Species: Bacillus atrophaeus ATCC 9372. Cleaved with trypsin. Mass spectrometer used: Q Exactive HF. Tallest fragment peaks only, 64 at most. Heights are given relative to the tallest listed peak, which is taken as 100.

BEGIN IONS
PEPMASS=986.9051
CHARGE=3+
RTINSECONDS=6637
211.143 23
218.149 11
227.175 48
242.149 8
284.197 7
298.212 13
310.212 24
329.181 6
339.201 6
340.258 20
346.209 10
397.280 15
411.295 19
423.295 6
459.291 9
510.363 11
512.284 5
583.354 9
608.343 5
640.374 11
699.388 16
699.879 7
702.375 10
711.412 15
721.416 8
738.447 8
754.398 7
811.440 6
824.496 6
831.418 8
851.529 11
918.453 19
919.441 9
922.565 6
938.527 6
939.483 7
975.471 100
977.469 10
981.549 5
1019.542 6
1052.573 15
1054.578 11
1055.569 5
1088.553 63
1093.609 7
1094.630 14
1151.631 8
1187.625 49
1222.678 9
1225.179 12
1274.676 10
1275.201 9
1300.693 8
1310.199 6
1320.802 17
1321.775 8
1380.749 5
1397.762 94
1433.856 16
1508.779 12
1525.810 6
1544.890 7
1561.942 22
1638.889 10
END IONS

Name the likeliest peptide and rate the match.
ILIAVNNLAGNKVLQPIVIGSENEIQAK (very high)

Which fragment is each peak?
211.143 → internal PI
218.149 → y2
227.175 → b2
242.149 → internal LQ
284.197 → internal IAV
298.212 → internal LIA
310.212 → internal PIV
329.181 → y3-NH3
339.201 → internal LQP
340.258 → b3
346.209 → y3
397.280 → internal LIAV
411.295 → b4
423.295 → internal PIVI
459.291 → y4
510.363 → b5
699.388 → y13(2+)
702.375 → y6
721.416 → b7-NH3
738.447 → b7
754.398 → y14-H2O(2+)
811.440 → y15-NH3(2+)
831.418 → y7
851.529 → b8
918.453 → y8
922.565 → b9
975.471 → y9
981.549 → y18-H2O(2+)
1054.578 → y20(2+)
1088.553 → y10
1187.625 → y11
1225.179 → y23(2+)
1300.693 → y12
1320.802 → b13
1380.749 → y13-NH3
1397.762 → y13
1433.856 → b14
1508.779 → y14-NH3
1525.810 → y14
1544.890 → b15-NH3
1561.942 → b15
1638.889 → y15

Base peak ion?
m/z 975.471 represents y9, namely the last 9 residues (GSENEIQAK), charge 1+.

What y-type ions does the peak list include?
y2, y3, y4, y6, y7, y8, y9, y10, y11, y12, y13, y14, y15, y20 and y23.